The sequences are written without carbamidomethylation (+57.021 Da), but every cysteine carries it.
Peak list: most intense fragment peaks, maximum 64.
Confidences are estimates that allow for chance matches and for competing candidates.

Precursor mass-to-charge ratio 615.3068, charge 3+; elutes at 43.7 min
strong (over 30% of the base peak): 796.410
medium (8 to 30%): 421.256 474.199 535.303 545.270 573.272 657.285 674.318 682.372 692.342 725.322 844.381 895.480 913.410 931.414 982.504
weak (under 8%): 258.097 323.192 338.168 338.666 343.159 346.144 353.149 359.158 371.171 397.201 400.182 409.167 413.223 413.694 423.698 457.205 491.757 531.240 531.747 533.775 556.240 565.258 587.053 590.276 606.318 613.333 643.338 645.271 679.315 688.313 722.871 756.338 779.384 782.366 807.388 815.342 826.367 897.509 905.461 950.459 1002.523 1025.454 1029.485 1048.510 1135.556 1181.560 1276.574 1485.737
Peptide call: MVDQVTSTSVNFNVFR
Posterior probability: 0.99
Alternatives: n/a
Calculated monoisotopic mass: 1842.8934 Da | Intensity explained: 58% | Backbone bonds with an ion: 11 of 15 | Organism: Flavobacterium johnsoniae | Measured neutral mass: 1842.899 Da | Termini: one end was not made by the enzyme
Peaks accounted for:
- y3, 421.256
- y4, 535.303
- y5, 682.372
- y6, 796.410
- y7, 895.480
- y8, 982.504
- y8 2+, 491.757
- y14 2+, 807.388
- b3, 346.144
- b4, 474.199
- b5, 573.272
- b6, 674.318
- b10, 1048.510
- y6-NH3, 779.384
- y9-NH3 2+, 533.775
- b5-NH3, 556.240
- b6-NH3, 657.285
- b8-H2O, 844.381
- b9-H2O, 931.414
- internal VDQ, 343.159

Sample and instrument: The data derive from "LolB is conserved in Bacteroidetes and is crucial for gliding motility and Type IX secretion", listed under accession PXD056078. This one is from Flavobacterium johnsoniae. The protease here was trypsin. Spectra from timsTOF Pro.